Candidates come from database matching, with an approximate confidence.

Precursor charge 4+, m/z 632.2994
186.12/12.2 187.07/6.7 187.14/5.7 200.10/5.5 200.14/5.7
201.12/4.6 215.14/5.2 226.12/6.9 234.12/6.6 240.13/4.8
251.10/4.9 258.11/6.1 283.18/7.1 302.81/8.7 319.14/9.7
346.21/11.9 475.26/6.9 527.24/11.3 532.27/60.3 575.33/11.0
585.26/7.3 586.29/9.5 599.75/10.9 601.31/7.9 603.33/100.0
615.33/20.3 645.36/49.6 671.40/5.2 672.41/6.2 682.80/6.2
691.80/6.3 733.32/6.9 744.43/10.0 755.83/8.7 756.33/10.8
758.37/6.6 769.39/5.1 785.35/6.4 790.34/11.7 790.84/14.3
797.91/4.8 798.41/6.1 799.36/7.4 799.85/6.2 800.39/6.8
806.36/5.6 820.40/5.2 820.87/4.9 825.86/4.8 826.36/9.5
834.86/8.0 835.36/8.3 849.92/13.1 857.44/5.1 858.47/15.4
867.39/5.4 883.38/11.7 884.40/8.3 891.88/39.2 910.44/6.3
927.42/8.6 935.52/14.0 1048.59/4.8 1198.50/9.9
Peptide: NGFIQS[Phospho]LKDDPSQSANVLGEAQK
Reliability: 0.75
Other possibilities: NGFIQSLKDDPS[Phospho]QSANVLGEAQK (confidence 0.15)
Too few site-determining ions to place the modification firmly.
From protein: Immunoglobulin G-binding protein A (spa, P38507)
Residues: 62-84
Species: Staphylococcus aureus
Neutral mass: 2525.168 Da
Identified fragments for the leading candidate:
186.12/12.2[?] 187.07/6.7[int(GE)] 187.14/5.7[?] 200.10/5.5[int(AQ)] 200.14/5.7[?]
201.12/4.6[?] 215.14/5.2[?] 226.12/6.9[?] 234.12/6.6[?] 240.13/4.8[?]
251.10/4.9[?] 258.11/6.1[int(GEA)] 283.18/7.1[?] 302.81/8.7[?] 319.14/9.7[b3]
346.21/11.9[y3] 475.26/6.9[y4] 527.24/11.3[?] 532.27/60.3[y5] 575.33/11.0[?]
585.26/7.3[int(PSQSAN)] 586.29/9.5[?] 599.75/10.9[b10^2] 601.31/7.9[?] 603.33/100.0[?]
615.33/20.3[?] 645.36/49.6[y6] 671.40/5.2[?] 672.41/6.2[?] 682.80/6.2[b12-18^2]
691.80/6.3[b12^2] 733.32/6.9[?] 744.43/10.0[y7] 755.83/8.7[b13^2] 756.33/10.8[b13^2+i]
758.37/6.6[?] 769.39/5.1[?] 785.35/6.4[?] 790.34/11.7[b14-18^2] 790.84/14.3[b14-17^2]
797.91/4.8[?] 798.41/6.1[?] 799.36/7.4[b14^2] 799.85/6.2[?] 800.39/6.8[?]
806.36/5.6[?] 820.40/5.2[?] 820.87/4.9[?] 825.86/4.8[b15-18^2] 826.36/9.5[b15-17^2]
834.86/8.0[b15^2] 835.36/8.3[?] 849.92/13.1[?] 857.44/5.1[?] 858.47/15.4[y8]
867.39/5.4[?] 883.38/11.7[b16-17^2] 884.40/8.3[?] 891.88/39.2[b16^2] 910.44/6.3[?]
927.42/8.6[?] 935.52/14.0[?] 1048.59/4.8[?] 1198.50/9.9[b10]

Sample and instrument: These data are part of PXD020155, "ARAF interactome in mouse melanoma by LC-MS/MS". The material is from Mus musculus. Conditions of this sample: strain: NRAS-mutated mouse melanoma cells; material: cultured melanoma cells; medium: HAM F-12 with 10% fetal bovine serum; extract: anti-ARAF immunoprecipitation, on-bead tryptic digest. The peptides result from digestion with trypsin. MS2 spectra: HCD, acquired on Q Exactive HF-X.